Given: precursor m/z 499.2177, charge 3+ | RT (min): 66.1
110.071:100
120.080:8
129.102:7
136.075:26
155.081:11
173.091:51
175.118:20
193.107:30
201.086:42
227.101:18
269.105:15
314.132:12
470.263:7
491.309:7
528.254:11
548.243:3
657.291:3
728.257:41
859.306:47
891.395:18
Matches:
#1 AEAEGFYAEHSER: 99%
Molecular formula: C64H90N18O24
Calculated mass: 1494.6375 Da
Bond coverage: 6 of 12
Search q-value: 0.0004
Neutral mass: 1494.631 Da
Order not shown by the fragments: A1-E2, A3-E4, G5-F6, Y7-A8, H10-E12
Identified fragments: Imm-H 110.07 | a2 173.09 | b2 201.09 | Imm-Y 136.08 | y1 175.12 | y7 891.40 | y4 528.25 | Imm-F 120.08 | y9++ 548.24 | y5 657.29

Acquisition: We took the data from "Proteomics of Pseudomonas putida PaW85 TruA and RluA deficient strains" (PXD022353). Source species: Pseudomonas putida KT2440. Digestion protease: trypsin. The experiment used LTQ Orbitrap XL as its mass spectrometer.